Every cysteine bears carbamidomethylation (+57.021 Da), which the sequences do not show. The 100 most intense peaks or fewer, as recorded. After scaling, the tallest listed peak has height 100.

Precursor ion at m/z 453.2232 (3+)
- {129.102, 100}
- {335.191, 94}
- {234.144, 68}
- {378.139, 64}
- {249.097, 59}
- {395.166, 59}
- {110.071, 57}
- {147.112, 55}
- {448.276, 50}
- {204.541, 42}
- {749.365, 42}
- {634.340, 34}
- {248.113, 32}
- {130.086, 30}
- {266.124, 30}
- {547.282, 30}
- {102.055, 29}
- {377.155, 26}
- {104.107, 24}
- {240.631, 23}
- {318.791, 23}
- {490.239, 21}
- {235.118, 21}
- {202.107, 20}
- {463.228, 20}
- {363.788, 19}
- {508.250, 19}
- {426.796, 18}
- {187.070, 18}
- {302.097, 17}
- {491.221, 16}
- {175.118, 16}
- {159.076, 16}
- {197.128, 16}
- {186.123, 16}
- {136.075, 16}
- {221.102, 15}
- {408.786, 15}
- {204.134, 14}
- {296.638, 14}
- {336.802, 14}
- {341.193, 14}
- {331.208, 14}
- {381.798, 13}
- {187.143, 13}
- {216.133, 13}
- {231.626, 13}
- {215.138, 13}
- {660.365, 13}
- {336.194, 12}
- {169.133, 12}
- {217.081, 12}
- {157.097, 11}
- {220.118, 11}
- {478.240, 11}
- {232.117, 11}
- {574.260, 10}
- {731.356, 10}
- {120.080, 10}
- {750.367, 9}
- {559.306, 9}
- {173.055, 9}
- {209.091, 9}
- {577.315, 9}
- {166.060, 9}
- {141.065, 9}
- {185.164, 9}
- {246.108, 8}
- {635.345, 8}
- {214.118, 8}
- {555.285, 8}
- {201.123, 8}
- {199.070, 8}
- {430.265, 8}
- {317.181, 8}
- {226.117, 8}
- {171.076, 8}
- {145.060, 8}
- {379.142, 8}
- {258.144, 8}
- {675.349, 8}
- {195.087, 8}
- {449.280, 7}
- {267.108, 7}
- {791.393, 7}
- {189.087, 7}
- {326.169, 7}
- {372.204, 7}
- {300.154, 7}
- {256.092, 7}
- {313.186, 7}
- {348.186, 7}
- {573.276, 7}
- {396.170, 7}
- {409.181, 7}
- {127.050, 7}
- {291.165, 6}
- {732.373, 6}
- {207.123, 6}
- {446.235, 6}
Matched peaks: 102.055: imm E, 110.071: imm H, 129.102: y1-H2O, 130.086: y1-NH3, 145.060: DG-CO internal, 147.112: y1, 159.076: GE-CO internal, 171.076: TS-H2O internal, 173.055: DG internal, 187.070: GE internal, 187.143: IT-CO internal, 189.087: TS internal, 197.128: IT-H2O internal, 199.070: TD-H2O internal, 215.138: IT internal, 216.133: y2-H2O, 217.081: TD internal, 234.144: y2, 248.113: b2-H2O, 249.097: b2-NH3, 266.124: b2, 267.108: HE internal, 296.638: b5-NH3++, 300.154: GEI internal, 302.097: DGE internal, 317.181: y3-H2O, 335.191: y3, 336.194: y3 13C, 377.155: b3-H2O, 378.139: b3-NH3, 379.142: b3-NH3 13C, 395.166: b3, 396.170: b3 13C, 430.265: y4-H2O, 448.276: y4, 449.280: y4 13C, 490.239: b4-H2O, 491.221: b4-NH3, 508.250: b4, 559.306: y5-H2O, 577.315: y5, 634.340: y6, 635.345: y6 13C, 731.356: y7-H2O, 749.365: y7, 750.367: y7 13C
Peptide candidates: {"QHEITDGEITSK": "very strong"}
PTMs: none
Theoretical neutral mass: 1356.6521 Da
Cleavages seen: 10 of 11
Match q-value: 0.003
Protein's organism: Mus musculus
Neutral mass: 1356.648 Da
Residues the ladder does not order: Q1-H2

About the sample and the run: The sample under study is from Mus musculus. Peptides were produced with trypsin as the protease. Instrument: Q Exactive; fragmentation: HCD.